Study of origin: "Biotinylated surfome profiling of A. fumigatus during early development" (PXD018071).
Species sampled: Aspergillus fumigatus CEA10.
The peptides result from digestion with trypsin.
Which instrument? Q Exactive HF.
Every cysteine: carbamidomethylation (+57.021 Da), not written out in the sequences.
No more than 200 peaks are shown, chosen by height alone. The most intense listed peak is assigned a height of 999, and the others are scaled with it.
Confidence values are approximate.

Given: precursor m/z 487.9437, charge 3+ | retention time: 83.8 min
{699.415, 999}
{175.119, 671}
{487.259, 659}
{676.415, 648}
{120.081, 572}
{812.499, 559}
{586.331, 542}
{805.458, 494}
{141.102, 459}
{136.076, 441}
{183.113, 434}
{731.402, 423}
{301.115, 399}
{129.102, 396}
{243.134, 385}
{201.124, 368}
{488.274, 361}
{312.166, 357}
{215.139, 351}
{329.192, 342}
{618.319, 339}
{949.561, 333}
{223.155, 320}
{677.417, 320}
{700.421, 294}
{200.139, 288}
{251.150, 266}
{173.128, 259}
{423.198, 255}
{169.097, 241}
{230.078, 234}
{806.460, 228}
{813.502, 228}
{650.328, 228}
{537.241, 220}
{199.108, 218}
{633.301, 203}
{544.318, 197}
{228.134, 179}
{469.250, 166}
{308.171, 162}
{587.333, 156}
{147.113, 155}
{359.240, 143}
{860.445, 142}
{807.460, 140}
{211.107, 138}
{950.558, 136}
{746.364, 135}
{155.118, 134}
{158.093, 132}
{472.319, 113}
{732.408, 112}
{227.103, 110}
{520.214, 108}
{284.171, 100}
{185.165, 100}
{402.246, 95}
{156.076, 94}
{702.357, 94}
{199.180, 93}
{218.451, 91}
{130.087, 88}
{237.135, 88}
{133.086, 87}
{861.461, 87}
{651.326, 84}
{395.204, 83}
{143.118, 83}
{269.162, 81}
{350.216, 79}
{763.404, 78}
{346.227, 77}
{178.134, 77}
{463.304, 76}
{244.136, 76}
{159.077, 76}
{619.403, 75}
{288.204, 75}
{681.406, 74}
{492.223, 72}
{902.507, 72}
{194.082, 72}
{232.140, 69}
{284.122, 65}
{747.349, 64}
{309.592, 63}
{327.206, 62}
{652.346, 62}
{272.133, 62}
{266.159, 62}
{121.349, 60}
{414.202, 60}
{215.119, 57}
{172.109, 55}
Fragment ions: 175.119 [y1 +R], 232.140 [y2 +G], 329.192 [y3 +P], 586.331 [y6 +VGT], 699.415 [y7 +L], 350.216 [y7++], 812.499 [y8 +I], 949.561 [y9 +H], 228.134 [b2 +LN], 414.202 [b4 +DA], 650.328 [b6 +VH], 763.404 [b7 +I], 158.093 [y1-NH3], 312.166 [y3-NH3], 469.250 [y5-H2O], 681.406 [y7-H2O], 211.107 [b2-NH3], 633.301 [b6-NH3], 200.139 [a2], 301.115 [internal NDA], 308.171 [internal AVH], 423.198 [internal DAVH], 463.304 [internal VHIL], 587.333 [y6 M+1], 651.326 [b6 M+1], 700.421 [y7 M+1], 813.502 [y8 M+1], 950.558 [y9 M+1]
Sequence: LNDAVHILVGTPGR, probability 0.99
Elemental formula: C64H108N20O19
Cleavages seen: 9 of 13
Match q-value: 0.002
Measured neutral mass: 1460.809 Da